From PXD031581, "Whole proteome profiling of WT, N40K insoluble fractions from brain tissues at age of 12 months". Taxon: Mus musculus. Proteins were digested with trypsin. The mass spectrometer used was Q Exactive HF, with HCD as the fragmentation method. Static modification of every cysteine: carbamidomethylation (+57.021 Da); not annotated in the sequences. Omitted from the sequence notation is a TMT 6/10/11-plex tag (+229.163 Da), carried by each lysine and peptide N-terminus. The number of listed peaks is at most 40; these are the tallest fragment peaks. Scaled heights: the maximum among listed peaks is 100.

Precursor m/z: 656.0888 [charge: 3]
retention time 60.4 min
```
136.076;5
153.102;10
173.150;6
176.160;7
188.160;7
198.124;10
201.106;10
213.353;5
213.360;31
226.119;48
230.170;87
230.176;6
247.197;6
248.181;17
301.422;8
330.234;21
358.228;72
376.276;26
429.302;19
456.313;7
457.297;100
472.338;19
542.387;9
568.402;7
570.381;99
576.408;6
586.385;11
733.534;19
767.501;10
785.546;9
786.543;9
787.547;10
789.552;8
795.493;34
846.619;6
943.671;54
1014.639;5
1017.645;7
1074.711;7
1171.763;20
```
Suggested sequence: QVLPQPMPIKK - high
Elemental formula: C83[13C]12H163N18[15N]3O20S | Calculated monoisotopic mass: 1965.2418 Da | Mass error: +1.4 ppm | Explained intensity: 79% | Bonds covered: 9 of 10 | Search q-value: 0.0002 | Protein match: Rabphilin-3A (Rph3a, P47708) | Protein positions: 161-171 | Taxon: Mus musculus | Order not fixed by the main ion series: P4-Q5
Peak assignments: 198.124 int(PQ-CO), 226.119 int(PQ), 230.170 whole tag, 330.234 a1, 358.228 b1, 376.276 y1, 429.302 a2, 457.297 b2, 472.338 y4(2+), 542.387 a3, 568.402 int(PIK), 570.381 b3, 586.385 y6(2+), 733.534 y2, 767.501 a5, 795.493 b5, 846.619 y3, 943.671 y4, 1074.711 y5, 1171.763 y6